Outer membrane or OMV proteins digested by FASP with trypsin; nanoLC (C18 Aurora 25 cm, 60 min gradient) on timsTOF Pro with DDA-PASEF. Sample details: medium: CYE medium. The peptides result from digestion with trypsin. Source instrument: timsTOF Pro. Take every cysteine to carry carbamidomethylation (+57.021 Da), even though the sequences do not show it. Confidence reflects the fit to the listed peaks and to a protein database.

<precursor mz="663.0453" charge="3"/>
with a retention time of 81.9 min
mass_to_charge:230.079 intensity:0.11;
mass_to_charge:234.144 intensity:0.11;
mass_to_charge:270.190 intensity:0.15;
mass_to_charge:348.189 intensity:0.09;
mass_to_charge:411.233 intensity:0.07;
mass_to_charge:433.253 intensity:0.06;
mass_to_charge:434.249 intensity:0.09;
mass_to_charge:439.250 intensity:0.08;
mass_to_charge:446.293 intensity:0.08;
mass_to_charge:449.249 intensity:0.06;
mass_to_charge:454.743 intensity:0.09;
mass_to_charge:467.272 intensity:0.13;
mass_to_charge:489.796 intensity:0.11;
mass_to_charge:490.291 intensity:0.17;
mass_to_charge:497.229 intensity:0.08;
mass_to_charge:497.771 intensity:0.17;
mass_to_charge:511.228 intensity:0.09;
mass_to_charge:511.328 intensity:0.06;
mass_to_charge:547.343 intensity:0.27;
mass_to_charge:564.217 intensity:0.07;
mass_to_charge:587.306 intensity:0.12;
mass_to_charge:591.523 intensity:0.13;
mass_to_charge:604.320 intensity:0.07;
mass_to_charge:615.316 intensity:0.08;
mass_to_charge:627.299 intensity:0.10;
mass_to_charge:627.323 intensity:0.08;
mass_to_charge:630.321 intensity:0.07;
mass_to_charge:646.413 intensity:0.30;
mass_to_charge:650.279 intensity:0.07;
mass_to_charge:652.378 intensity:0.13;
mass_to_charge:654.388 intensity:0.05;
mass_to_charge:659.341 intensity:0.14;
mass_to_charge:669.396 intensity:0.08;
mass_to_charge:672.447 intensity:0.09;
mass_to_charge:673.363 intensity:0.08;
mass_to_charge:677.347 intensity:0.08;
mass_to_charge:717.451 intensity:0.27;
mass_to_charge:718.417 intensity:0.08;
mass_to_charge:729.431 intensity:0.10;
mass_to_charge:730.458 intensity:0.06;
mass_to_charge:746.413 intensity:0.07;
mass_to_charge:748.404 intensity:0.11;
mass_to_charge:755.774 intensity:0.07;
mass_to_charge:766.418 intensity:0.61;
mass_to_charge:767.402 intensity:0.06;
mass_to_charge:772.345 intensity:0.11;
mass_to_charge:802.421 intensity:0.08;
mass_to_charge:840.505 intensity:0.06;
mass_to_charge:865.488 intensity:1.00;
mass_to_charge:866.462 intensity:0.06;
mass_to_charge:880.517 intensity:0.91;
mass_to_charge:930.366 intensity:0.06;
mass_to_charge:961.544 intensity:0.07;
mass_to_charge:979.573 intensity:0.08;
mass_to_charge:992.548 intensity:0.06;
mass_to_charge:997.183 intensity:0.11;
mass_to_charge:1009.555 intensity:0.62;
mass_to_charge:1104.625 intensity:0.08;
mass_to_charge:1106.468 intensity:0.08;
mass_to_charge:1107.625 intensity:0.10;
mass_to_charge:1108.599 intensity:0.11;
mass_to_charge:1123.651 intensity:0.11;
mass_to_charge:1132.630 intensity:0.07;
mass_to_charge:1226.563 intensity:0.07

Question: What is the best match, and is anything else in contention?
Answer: RIPVADNVIEYAVTLVSK - confident

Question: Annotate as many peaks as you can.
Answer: {"b8+": 865.488, "y8+": 880.517, "y9+": 1009.555, "b7+": 766.418, "y6+": 646.413, "y5+": 547.343, "y7+": 717.451, "b2+": 270.190, "b6+": 652.378, "y2+": 234.144, "internal DN": 230.079, "b7-H2O+": 748.404, "b9++": 489.796, "b10+": 1107.625, "y4+": 446.293, "y15-NH3++": 802.421, "y10-H2O+": 1104.625, "b11-NH3++": 627.323, "b9-NH3+": 961.544, "b8++": 433.253}

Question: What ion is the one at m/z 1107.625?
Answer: At m/z 1107.625: b10+, corresponding to the first 10 residues (RIPVADNVIE), charge 1+.